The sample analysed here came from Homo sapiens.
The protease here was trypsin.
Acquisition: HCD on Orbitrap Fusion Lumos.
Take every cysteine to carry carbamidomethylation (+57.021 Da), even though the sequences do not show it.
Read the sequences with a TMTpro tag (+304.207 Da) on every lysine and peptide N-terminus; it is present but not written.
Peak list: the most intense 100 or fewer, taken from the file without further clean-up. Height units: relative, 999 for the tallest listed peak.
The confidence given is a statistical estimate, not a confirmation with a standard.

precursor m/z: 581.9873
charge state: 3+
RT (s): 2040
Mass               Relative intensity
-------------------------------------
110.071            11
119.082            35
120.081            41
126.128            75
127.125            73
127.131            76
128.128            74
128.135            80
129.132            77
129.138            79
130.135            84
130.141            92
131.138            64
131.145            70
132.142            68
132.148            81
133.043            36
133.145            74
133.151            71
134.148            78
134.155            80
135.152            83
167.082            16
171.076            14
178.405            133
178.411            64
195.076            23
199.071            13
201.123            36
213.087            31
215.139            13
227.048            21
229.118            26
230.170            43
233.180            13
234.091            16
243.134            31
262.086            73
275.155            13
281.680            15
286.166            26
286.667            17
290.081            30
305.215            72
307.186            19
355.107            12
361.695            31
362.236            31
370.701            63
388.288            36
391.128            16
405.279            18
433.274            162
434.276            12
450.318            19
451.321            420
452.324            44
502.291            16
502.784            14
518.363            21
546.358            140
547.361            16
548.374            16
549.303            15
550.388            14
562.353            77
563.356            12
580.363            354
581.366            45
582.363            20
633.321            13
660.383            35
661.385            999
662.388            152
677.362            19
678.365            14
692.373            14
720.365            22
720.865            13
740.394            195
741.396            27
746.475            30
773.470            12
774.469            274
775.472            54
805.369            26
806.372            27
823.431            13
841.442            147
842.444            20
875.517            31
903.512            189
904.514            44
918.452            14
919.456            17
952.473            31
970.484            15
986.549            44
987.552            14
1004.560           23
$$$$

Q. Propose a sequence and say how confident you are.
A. GALDLETCEK
Confidence: very high, 99%

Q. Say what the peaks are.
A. reporter ion at 126.128, reporter ion at 127.125, reporter ion at 127.131, reporter ion at 128.128, reporter ion at 128.135, reporter ion at 129.132, reporter ion at 129.138, reporter ion at 130.135, reporter ion at 130.141, reporter ion at 131.138, reporter ion at 131.145, reporter ion at 132.142, reporter ion at 132.148, immonium C(cam) at 133.043, reporter ion at 133.145, reporter ion at 133.151, reporter ion at 134.148, reporter ion at 134.155, reporter ion at 135.152, int LD-CO at 201.123, int LE-CO at 215.139, int LD at 229.118, int TC-CO at 234.091, int LE at 243.134, int TC at 262.086, y2-H2O++ at 281.680, int CE at 290.081, whole tag at 305.215, y3-H2O++ at 361.695, b1 at 362.236, y3++ at 370.701, int ETC at 391.128, a2 at 405.279, b2 at 433.274, b2 13C at 434.276, y1 at 451.321, y1 13C at 452.324, a3 at 518.363, b3 at 546.358, b3 13C at 547.361, y2-H2O at 562.353, y2-H2O 13C at 563.356, y2 at 580.363, y2 13C at 581.366, b4 at 661.385, b4 13C at 662.388, y3 at 740.394, y3 13C at 741.396, a5 at 746.475, b5 at 774.469, b5 13C at 775.472, y4-H2O at 823.431, y4 at 841.442, y4 13C at 842.444, a6 at 875.517, b6 at 903.512, b6 13C at 904.514, y5-H2O at 952.473, y5 at 970.484, b7-H2O at 986.549, b7-H2O 13C at 987.552, b7 at 1004.560

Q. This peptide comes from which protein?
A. Nuclear receptor coactivator 7 (NCOA7, Q8NI08), residues 480 to 489.